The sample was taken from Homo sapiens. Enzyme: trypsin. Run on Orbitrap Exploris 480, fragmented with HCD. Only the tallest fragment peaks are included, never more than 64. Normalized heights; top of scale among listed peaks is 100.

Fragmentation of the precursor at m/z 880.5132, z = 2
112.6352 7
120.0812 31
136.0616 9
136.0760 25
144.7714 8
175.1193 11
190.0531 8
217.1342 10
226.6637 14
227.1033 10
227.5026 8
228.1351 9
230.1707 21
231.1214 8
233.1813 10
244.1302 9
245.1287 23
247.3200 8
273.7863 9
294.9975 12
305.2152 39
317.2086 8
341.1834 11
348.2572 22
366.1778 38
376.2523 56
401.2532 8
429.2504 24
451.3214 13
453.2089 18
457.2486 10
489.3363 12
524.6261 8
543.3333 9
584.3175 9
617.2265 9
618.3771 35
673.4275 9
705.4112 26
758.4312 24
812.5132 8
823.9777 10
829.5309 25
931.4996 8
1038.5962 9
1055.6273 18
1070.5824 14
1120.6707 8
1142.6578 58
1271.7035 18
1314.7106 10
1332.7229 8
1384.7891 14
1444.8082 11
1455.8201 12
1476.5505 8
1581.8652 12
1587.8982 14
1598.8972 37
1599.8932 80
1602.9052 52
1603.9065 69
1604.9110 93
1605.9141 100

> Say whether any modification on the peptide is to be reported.
Yes, it carries a TMTpro tag on the N-terminus.

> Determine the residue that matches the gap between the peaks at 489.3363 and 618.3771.
For a gap of 129.0408, the match is glutamate (E), with residue mass 129.0426.

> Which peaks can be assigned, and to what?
{"673.4275": "y6", "829.5309": "y7", "1055.6273": "y9", "1142.6578": "y10", "1271.7035": "y11", "1384.7891": "y12", "376.2523": "b1", "489.3363": "b2", "618.3771": "b3", "705.4112": "b4", "931.4996": "b6", "1444.8082": "b10", "758.4312": "b11++", "812.5132": "y7-NH3", "1038.5962": "y9-NH3", "1070.5824": "b7-NH3", "584.3175": "b8-NH3++", "1314.7106": "b9-NH3", "348.2572": "a1", "429.2504": "int. PFLA", "120.0812": "Imm-F", "305.2152": "tag ion"}

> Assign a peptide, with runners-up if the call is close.
(+304.21)-ALESPERPFLAIL
ID confidence: confident
Alternative assignments: none close

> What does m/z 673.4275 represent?
At m/z 673.4275: y6, corresponding to the last 6 residues (PFLAIL), charge 1+.

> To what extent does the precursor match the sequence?
Calculation gives m/z 880.5175, hence an error of -4.9 ppm.